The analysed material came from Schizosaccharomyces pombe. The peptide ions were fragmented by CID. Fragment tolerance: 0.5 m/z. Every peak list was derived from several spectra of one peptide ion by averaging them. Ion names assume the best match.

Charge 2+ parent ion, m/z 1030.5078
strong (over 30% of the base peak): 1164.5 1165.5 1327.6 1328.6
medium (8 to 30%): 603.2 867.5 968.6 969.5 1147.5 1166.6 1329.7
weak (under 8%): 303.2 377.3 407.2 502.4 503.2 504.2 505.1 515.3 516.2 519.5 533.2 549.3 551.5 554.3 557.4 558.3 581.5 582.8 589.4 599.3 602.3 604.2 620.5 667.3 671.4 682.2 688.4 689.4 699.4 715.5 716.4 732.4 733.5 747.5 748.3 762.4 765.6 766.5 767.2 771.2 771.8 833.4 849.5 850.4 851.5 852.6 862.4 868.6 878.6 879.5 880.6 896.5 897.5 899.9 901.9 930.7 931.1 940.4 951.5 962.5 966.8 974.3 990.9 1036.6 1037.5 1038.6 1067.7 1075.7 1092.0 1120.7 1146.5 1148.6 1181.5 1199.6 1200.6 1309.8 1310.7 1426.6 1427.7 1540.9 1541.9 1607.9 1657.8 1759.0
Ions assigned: 303.2 is y(2) +RK, 581.5 is y(4) +YD, 682.2 is y(5) +T, 867.5 is y(7) +GQ, 968.6 is y(8) +T, 1067.7 is y(9) +V, 1164.5 is y(10) +P, 582.8 is y(10)^2+, 1327.6 is y(11) +Y, 1426.6 is y(12) +V, 1540.9 is y(13) +N, 930.7 is y(16)^2+ +GFD, 733.5 is b(7), 896.5 is b(8) +Y, 850.4 is y(7)-NH3, 1146.5 is y(10)-H2O, 1147.5 is y(10)-NH3, 1309.8 is y(11)-H2O, 715.5 is b(7)-H2O, 716.4 is b(7)-NH3, 878.6 is b(8)-H2O, 868.6 is y(7) iso1, 897.5 is b(8) iso1, 969.5 is y(8) iso1, 1148.6 is y(10)-NH3 iso1, 1165.5 is y(10) iso1, 1328.6 is y(11) iso1, 1427.7 is y(12) iso1, 1541.9 is y(13) iso1
Shortlist:
- LSGFDNVYPVTGQTYDRK | confident, 99%
Formula: C92H138N24O30; Source protein: Adenylosuccinate lyase (ade8, O60105); Residues: 226-243; Order not shown by the fragments: L1-S2, G3-D5, G12-Q13, Y15-D16, R17-K18